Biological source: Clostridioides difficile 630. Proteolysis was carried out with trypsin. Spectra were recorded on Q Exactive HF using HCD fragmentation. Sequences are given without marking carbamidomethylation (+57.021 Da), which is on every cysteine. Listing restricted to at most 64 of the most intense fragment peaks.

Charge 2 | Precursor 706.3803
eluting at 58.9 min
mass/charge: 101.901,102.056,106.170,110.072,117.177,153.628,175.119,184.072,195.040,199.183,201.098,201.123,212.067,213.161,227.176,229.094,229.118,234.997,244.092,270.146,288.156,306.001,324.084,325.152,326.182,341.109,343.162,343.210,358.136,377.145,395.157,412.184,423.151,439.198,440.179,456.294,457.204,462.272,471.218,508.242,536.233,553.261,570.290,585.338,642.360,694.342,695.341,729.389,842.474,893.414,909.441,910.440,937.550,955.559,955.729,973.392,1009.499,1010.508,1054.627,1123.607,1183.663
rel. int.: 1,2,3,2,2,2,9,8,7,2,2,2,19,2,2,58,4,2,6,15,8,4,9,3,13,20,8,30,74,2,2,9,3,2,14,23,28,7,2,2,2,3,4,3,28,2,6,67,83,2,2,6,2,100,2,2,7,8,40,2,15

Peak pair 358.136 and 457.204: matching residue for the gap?
Between the peaks lies a gap of 99.068, matching valine (V), for which the residue mass is 99.068.

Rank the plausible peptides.
NNEVILSGEIPAR (confidence 99%)

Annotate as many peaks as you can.
955.559 -> y9+, 842.474 -> y8+, 358.136 -> b3+, 729.389 -> y7+, 229.094 -> b2+, 1054.627 -> y10+, 343.210 -> y3+, 457.204 -> b4+, 642.360 -> y6+, 456.294 -> y4+, 341.109 -> b3-NH3+, 212.067 -> b2-NH3+, 1183.663 -> y11+, 440.179 -> b4-NH3+, 326.182 -> y3-NH3+, 175.119 -> y1+, 343.162 -> internal NEV, 244.092 -> internal NE, 570.290 -> b5+, 229.118 -> internal EV, 585.338 -> y5+, 325.152 -> internal NEV-H2O, 553.261 -> b5-NH3+, 201.123 -> internal LS, 937.550 -> y9-H2O+, 102.056 -> immonium E, 439.198 -> b4-H2O+, 227.176 -> internal IL, 201.098 -> a2+, 213.161 -> internal VI

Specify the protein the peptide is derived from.
Tetracycline resistance protein Tn5397 (tetM, Q188V1), residues 572 to 584.